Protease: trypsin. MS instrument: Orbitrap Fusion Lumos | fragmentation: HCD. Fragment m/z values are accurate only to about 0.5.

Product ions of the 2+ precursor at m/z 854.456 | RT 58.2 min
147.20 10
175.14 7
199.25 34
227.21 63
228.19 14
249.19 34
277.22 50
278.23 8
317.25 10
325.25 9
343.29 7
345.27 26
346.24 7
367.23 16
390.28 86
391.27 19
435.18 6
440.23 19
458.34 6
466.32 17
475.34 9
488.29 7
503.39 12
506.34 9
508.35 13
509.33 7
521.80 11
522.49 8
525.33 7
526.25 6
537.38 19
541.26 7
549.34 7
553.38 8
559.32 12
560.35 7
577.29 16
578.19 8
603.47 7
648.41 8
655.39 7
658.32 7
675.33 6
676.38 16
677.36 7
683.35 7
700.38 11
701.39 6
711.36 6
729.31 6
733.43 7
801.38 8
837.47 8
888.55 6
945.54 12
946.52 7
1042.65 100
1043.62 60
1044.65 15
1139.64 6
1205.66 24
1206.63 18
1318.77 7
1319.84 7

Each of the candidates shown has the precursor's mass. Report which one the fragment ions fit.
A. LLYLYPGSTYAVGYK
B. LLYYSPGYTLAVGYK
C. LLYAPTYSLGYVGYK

LLYLYPGSTYAVGYK, choice A. Matched ions (b and y): 16 for A, 9 for B and 7 for C.

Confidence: 99%
Explained peaks: {"147.20": "y_1", "367.23": "y_3", "466.32": "y_4", "537.38": "y_5", "700.38": "y_6", "801.38": "y_7", "888.55": "y_8", "945.54": "y_9", "1042.65": "y_10", "521.80": "y_10++", "1205.66": "y_11", "603.47": "y_11++", "1318.77": "y_12", "227.21": "b_2", "390.28": "b_3", "503.39": "b_4", "683.35": "y_6-NH3", "648.41": "b_5-H2O", "199.25": "a_2", "475.34": "a_4", "391.27": "b_3 iso1", "701.39": "y_6 iso1", "946.52": "y_9 iso1", "1043.62": "y_10 iso1", "1206.63": "y_11 iso1", "1319.84": "y_12 iso1"}